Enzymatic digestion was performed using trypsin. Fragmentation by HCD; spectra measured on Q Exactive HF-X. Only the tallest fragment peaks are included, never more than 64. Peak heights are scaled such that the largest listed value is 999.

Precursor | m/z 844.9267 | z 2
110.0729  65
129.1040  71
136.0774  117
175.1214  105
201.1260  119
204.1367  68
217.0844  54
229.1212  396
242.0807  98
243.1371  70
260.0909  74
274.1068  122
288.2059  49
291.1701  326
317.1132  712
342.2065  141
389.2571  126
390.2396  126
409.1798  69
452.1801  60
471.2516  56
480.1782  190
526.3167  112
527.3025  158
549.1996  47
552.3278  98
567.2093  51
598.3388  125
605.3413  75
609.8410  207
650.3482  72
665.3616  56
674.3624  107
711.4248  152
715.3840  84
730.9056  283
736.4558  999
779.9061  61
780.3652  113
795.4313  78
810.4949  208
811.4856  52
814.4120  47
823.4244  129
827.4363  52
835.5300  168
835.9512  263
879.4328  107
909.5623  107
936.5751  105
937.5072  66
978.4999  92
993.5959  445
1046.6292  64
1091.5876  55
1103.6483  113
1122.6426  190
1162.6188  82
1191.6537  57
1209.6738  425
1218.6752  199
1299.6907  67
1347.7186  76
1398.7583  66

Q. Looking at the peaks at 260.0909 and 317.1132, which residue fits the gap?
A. The step is 57.0223; glycine (G) has residue mass 57.0215 and matches it.

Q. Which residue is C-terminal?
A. Arginine, symbol R.

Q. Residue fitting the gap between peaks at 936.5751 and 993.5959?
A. The gap amounts to 57.0208; the matching residue is glycine (G) at residue mass 57.0215.

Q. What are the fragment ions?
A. y1 +R = 175.1214; y2 +L = 288.2059; y3 +T = 389.2571; y4 +H = 526.3167; y6 +PL = 736.4558; y7 +V = 835.5300; y8 +T = 936.5751; y9 +G = 993.5959; y10 +E = 1122.6426; y11 +S = 1209.6738; y11(2+) = 605.3413; y13(2+) +GY = 715.3840; y14(2+) +E = 779.9061; b2 +(carb)-SE = 260.0909; b3 +G = 317.1132; b4 +Y = 480.1782; b5 +S = 567.2093; y11-18 = 1191.6537; b2-18 = 242.0807; b5-18 = 549.1996; a4 = 452.1801; int TV = 201.1260; int SE = 217.0844; int SEG = 274.1068; immonium H = 110.0729; immonium Y = 136.0774

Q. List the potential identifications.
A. (carb)-SEGYSEGTVPLHTLR
How sure: probable, 90%

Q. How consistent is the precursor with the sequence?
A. The calculated value is m/z 844.9156, and the resulting error is +13.2 ppm.

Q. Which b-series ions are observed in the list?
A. b2, b3, b4 and b5.

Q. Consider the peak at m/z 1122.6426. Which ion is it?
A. The ion observed at m/z 1122.6426 is y10. It represents the last 10 residues (EGTVPLHTLR), charge 1+.

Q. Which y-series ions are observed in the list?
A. y1, y2, y3, y4, y6, y7, y8, y9, y10, y11, y13 and y14.